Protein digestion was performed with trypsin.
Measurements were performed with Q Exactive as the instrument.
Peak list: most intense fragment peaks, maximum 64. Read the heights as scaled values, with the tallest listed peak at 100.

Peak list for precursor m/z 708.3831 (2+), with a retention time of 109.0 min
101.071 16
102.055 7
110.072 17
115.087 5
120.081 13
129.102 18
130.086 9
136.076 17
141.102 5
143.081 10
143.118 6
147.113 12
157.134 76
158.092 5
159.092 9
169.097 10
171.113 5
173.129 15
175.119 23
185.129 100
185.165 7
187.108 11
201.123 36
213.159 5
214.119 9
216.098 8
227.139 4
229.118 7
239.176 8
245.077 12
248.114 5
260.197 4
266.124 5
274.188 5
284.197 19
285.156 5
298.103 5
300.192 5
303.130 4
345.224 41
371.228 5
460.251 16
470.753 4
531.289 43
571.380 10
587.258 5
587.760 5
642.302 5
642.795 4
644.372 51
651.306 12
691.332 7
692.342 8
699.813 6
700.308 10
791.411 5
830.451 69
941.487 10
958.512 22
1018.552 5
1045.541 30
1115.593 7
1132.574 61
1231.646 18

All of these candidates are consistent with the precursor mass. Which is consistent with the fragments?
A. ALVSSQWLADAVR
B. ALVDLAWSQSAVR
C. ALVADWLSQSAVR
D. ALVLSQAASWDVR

ALVSSQWLADAVR, labeled A.

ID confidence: 99%
Assigned peaks: 185.129 b2, 157.134 a2, 830.451 y7, 1132.574 y10, 644.372 y6, 531.289 y5, 345.224 y3, 1045.541 y9, 175.119 y1, 958.512 y8, 284.197 b3, 1231.646 y11, 460.251 y4, 101.071 Q immonium, 187.108 internal VS, 169.097 internal VS-H2O, 941.487 y8-NH3, 159.092 W immonium, 216.098 internal SQ, 185.165 internal LV-CO, 143.118 internal AV-CO, 274.188 y2, 213.159 internal LV, 158.092 y1-NH3, 300.192 internal LVS, 171.113 internal AV, 371.228 b4, 303.130 internal SSQ, 470.753 y8-H2O 2+